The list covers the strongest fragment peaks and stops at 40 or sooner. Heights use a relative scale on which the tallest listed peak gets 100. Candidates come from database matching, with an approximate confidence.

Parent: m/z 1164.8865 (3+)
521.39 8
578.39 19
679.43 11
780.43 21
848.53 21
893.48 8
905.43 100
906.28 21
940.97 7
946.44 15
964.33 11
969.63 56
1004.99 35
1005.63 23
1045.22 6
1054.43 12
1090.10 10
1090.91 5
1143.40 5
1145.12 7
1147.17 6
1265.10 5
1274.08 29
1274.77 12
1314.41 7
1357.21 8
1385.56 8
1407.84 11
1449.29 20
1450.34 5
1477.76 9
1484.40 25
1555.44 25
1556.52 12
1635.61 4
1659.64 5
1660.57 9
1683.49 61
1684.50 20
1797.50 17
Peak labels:
578.39 → y5
679.43 → y6 +T
780.43 → y7 +T
893.48 → y8 +I
964.33 → y9 +A
848.53 → y15(2+)
905.43 → y16(2+) +N
940.97 → y17(2+) +A
969.63 → y18(2+) +G
1004.99 → y19(2+) +A
1054.43 → y20(2+) +V
1090.10 → y21(2+) +A
1274.08 → y25(2+)
1314.41 → b11
1385.56 → b12 +A
1484.40 → b13 +V
1555.44 → b14 +A
1683.49 → b16 +GA
1797.50 → b17 +N
1357.21 → b25(2+)
1407.84 → b26(2+) +T
1659.64 → b31(2+)
1449.29 → b27-H2O(2+)
946.44 → b7 or y9-H2O
1477.76 → y28(2+) or b28-H2O(2+)
1556.52 → b14 13C
1684.50 → b16 13C
Proposed sequence: DIFYDEYPAAEAVAGANPVM[Oxidation]IFQAITTGQM[Oxidation]AR
Probability: 90%
Elemental formula: C155H234N38O50S2
Monoisotopic mass: 3491.6377 Da
Error: -0.0 ppm
Neutral mass: 3491.638 Da

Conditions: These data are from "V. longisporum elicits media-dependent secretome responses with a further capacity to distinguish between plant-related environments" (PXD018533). Material from Verticillium longisporum was analysed. The sample: strain: Vl43; material: culture supernatant (exoproteome); medium: simulated xylem medium; time: 4 days in test medium after 4 days pre-culture. Protease: trypsin. The instrument was LTQ Orbitrap Velos, and the fragmentation method was CID. The fragment scans are low resolution (about ±0.5 m/z).